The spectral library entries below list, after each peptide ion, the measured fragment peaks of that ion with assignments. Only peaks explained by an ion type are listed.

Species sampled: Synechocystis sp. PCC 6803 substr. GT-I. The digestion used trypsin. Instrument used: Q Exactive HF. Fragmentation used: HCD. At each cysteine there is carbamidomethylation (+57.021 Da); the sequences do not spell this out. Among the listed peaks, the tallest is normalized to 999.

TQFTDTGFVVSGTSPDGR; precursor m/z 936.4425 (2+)
175.119	56	y1
202.119	53	a2
212.103	51	b2-H2O
213.087	27	b2-NH3
217.082	34	int. TD
221.129	27	int. FT-CO
230.114	999	b2
232.140	386	y2
249.123	52	int. FT
359.172	40	b3-H2O
360.155	30	b3-NH3
364.150	44	int. FTD
377.182	231	b3
444.220	229	y4
460.219	49	b4-H2O
465.198	45	int. FTDT
478.229	60	b4
531.252	204	y5
575.245	50	b5-H2O
576.227	38	b5-NH3
593.255	66	b5
632.303	64	y6
676.293	42	b6-H2O
689.321	313	y7
694.304	42	b6
733.315	55	b7-H2O
751.325	49	b7
776.353	860	y8
857.408	28	y9-H2O
875.422	788	y9
880.384	76	b8-H2O
898.394	75	b8
974.490	554	y10
979.452	64	b9-H2O
997.463	66	b9
1078.520	31	b10-H2O
1096.533	28	b10
1121.559	252	y11
1178.580	613	y12
1279.629	404	y13
1376.650	32	y14-H2O
1394.656	339	y14
1477.691	41	y15-H2O
1495.703	459	y15
1624.759	49	y16-H2O
1642.772	485	y16
Posterior probability: 0.99